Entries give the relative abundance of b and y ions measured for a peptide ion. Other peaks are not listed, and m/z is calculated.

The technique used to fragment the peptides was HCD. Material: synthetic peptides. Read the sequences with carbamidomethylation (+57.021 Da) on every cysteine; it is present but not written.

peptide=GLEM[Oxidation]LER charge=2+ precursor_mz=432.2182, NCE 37
171.113	51 "b2"
175.119	100 "y1"
300.155	7 "b3"
304.162	52 "y2"
417.246	100 "y3"
564.281	28 "y4"
693.324	33 "y5"

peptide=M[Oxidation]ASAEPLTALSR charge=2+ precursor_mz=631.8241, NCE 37
175.119	9 "y1"
219.080	44 "b2"
262.151	4 "y2"
306.112	9 "b3"
375.235	3 "y3"
377.149	3 "b4"
379.232	5 "y7 2+"
446.272	7 "y4"
506.192	2 "b5"
547.320	10 "y5"
660.404	5 "y6"
757.457	100 "y7"
886.499	17 "y8"
957.536	27 "y9"
1044.568	38 "y10"
1115.605	8 "y11"

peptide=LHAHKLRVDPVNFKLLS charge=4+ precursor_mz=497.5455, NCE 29
106.050	61 "y1"
110.071	55 "immonium H"
219.134	11 "y2"
251.150	20 "b2"
322.187	11 "b3"
357.545	72 "b9 3+"
389.896	50 "b10 3+"
410.750	10 "y7 2+"
422.919	10 "b11 3+"
460.313	6 "y4"
460.933	8 "b12 3+"
535.815	52 "b9 2+"
552.655	6 "b14 3+"
566.324	11 "y10 2+"
584.341	100 "b10 2+"
587.341	25 "b5"
590.349	22 "b15 3+"
607.381	13 "y5"
628.044	9 "b16 3+"
633.875	24 "b11 2+"
690.897	17 "b12 2+"
721.424	31 "y6"
764.431	10 "b13 2+"
828.478	10 "b14 2+"
917.545	6 "y8"

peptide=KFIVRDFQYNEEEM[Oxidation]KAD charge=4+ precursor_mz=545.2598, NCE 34
134.045	50 "y1"
205.082	9 "y2"
276.171	8 "b2"
305.131	2 "y5 2+"
322.716	3 "b5 2+"
333.177	41 "y3"
380.229	6 "b6 2+"
389.255	7 "b3"
453.763	29 "b7 2+"
480.212	37 "y4"
480.914	3 "b11 3+"
517.793	100 "b8 2+"
599.324	39 "b9 2+"
609.255	33 "y5"
644.424	3 "b5"
656.346	33 "b10 2+"
720.867	15 "b11 2+"
738.297	18 "y6"
867.340	4 "y7"
1034.578	8 "b8"

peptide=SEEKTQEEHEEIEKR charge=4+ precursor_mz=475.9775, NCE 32
152.111	2 "y2 2+"
175.119	43 "y1"
216.632	1 "y3 2+"
217.082	69 "b2"
273.174	11 "y4 2+"
303.214	69 "y2"
314.166	6 "y7 3+"
337.695	5 "y5 2+"
346.124	3 "b3"
352.167	1 "b6 2+"
357.181	3 "y8 3+"
400.195	1 "y9 3+"
402.217	11 "y6 2+"
409.842	1 "b10 3+"
416.688	1 "b7 2+"
432.257	36 "y3"
442.881	1 "y10 3+"
452.857	1 "b11 3+"
470.746	55 "y7 2+"
474.219	4 "b4"
476.564	6 "y11 3+"
481.209	1 "b8 2+"
519.262	39 "y12 3+"
535.267	25 "y8 2+"
545.341	29 "y4"
549.739	4 "b9 2+"
562.276	46 "y13 3+"
575.267	3 "b5"
576.264	1 "b14 3+"
599.789	34 "y9 2+"
605.290	17 "y14 3+"
614.260	5 "b10 2+"
663.818	19 "y10 2+"
674.383	35 "y5"
678.781	12 "b11 2+"
703.326	2 "b6"
714.342	100 "y11 2+"
735.323	1 "b12 2+"
778.389	9 "y12 2+"
803.426	35 "y6"
832.368	2 "b7"
940.485	8 "y7"
961.411	1 "b8"
1069.527	3 "y8"
1198.570	5 "y9"

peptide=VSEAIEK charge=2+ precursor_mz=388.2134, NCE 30
147.113	30 "y1"
187.108	16 "b2"
276.155	31 "y2"
316.150	1 "b3"
389.239	15 "y3"
460.277	27 "y4"
589.319	27 "y5"
676.351	100 "y6"

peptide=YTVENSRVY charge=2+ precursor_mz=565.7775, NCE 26
182.081	8 "y1"
265.118	42 "b2"
281.150	3 "y2"
364.187	2 "b3"
425.706	6 "b7 2+"
433.722	12 "y7 2+"
437.251	4 "y3"
475.241	6 "b8 2+"
484.246	5 "y8 2+"
493.229	5 "b4"
524.283	10 "y4"
607.272	1 "b5"
638.326	39 "y5"
767.368	72 "y6"
850.405	7 "b7"
866.437	100 "y7"
949.474	7 "b8"
967.484	29 "y8"

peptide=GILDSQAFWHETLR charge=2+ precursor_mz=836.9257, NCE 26
171.113	7 "b2"
175.119	29 "y1"
284.197	11 "b3"
288.203	7 "y2"
389.251	10 "y3"
399.224	8 "b4"
518.293	37 "y4"
594.301	6 "y9 2+"
637.817	61 "y10 2+"
655.352	65 "y5"
685.352	11 "b7"
695.331	45 "y11 2+"
751.873	100 "y12 2+"
808.415	8 "y13 2+"
832.420	9 "b8"
841.432	72 "y6"
988.500	72 "y7"
1018.499	9 "b9"
1059.537	79 "y8"
1155.558	7 "b10"
1187.596	24 "y9"
1274.628	23 "y10"
1389.655	27 "y11"